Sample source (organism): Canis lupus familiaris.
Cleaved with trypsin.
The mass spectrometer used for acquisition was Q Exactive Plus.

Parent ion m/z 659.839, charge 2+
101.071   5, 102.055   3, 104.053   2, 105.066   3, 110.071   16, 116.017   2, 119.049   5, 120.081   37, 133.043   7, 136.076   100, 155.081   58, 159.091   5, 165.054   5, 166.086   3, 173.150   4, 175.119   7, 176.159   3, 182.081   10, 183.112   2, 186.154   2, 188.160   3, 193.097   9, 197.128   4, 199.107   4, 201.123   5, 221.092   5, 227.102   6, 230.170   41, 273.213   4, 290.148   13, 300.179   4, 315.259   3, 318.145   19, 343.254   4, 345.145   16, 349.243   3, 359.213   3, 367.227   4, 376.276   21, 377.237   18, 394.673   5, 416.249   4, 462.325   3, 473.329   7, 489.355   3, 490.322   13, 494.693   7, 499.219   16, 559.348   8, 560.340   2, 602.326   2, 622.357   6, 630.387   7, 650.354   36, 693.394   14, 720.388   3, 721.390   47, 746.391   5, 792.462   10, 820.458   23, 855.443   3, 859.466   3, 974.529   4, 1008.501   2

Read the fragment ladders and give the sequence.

The precursor, m/z 659.839 with charge state 2+, has neutral mass 1317.663 Da.

In the y series, reading runs from the C-terminus and begins at water plus a proton (19.018):
y1 182.081: +163.063 = Y
y2 345.145: +163.064 = Y
y4 499.219: +154.074 = a gap consistent with G + P
Taking the last y ion from MH+ leaves 819.45 = an unread stretch

Reading from the N-terminal end, the b series starts at a proton (1.007):
b1 377.237: +376.230 = F with the terminal +229.16
b2 490.322: +113.085 = L/I
b3 650.354: +160.032 = C(+57.02)
b4 721.390: +71.036 = A
b5 820.458: +99.068 = V
b7 974.529: +154.071 = a gap consistent with G + P
Subtracting water and the last b ion from MH+: 326.13 = maybe Y + Y

So far the sequence reads (+229.16)-FLC(+57.02)AV[154.071 Da]YY, with masses in place of the unread parts. Read L as L or I.

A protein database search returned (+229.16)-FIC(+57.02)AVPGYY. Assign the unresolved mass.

PG weighs 154.074, for the gap of 154.071.
Whole peptide: calculated 1317.663 Da, measured 1317.663.

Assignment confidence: almost certain
Matched peaks: [(120.081, "F immonium"), (133.043, "C(cam) immonium"), (136.076, "Y immonium"), (155.081, "int(PG)"), (182.081, "y(1)"), (193.097, "int(GY-CO)"), (197.128, "int(VP)"), (221.092, "int(GY)"), (230.170, "cleaved tag"), (318.145, "int(PGY)"), (345.145, "y(2)"), (349.243, "a(1)"), (377.237, "b(1)"), (462.325, "a(2)"), (490.322, "b(2)"), (499.219, "y(4)"), (622.357, "a(3)"), (650.354, "b(3)"), (693.394, "a(4)"), (721.390, "b(4)"), (792.462, "a(5)"), (820.458, "b(5)"), (974.529, "b(7)")]